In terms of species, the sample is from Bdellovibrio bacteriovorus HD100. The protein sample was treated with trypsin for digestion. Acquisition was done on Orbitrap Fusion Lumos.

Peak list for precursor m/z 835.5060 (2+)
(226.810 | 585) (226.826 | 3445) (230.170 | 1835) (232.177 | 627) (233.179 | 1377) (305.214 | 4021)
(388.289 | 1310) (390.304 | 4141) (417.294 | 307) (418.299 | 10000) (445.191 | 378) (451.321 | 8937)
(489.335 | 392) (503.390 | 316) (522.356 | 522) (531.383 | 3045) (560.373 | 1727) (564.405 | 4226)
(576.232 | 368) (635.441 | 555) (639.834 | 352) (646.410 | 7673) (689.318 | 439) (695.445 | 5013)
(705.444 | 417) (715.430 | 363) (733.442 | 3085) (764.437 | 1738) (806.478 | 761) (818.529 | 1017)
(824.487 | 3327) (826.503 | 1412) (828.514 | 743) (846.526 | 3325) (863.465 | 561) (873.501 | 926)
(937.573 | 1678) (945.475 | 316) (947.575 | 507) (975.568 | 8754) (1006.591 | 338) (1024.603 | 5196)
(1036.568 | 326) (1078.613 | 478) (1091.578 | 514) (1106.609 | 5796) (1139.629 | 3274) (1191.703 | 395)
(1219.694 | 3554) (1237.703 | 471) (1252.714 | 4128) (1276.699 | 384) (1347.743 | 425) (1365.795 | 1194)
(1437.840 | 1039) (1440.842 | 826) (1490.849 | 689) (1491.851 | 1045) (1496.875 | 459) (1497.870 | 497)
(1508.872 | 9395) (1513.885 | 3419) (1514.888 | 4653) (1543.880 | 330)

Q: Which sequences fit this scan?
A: [TMTpro]-IIDSLEMLK[TMTpro]
Assignment confidence: 0.99

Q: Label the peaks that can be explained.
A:
  305.214 intact tag
  390.304 a1
  418.299 b1
  445.191 DSLE internal
  451.321 y1
  503.390 a2
  531.383 b2
  564.405 y2
  646.410 b3
  695.445 y3
  705.444 a4
  715.430 b4-H2O
  733.442 b4
  806.478 y4-H2O
  818.529 a5
  824.487 y4
  826.503 prec-H2O^2
  828.514 b5-H2O
  846.526 b5
  937.573 y5
  947.575 a6
  975.568 b6
  1006.591 y6-H2O
  1024.603 y6
  1078.613 a7
  1106.609 b7
  1139.629 y7
  1191.703 a8
  1219.694 b8
  1252.714 y8

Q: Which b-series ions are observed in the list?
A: b1, b2, b3, b4, b5, b6, b7 and b8.

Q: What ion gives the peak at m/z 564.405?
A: m/z 564.405 is assigned as y2, that is, the last 2 residues (LK), charge 1+.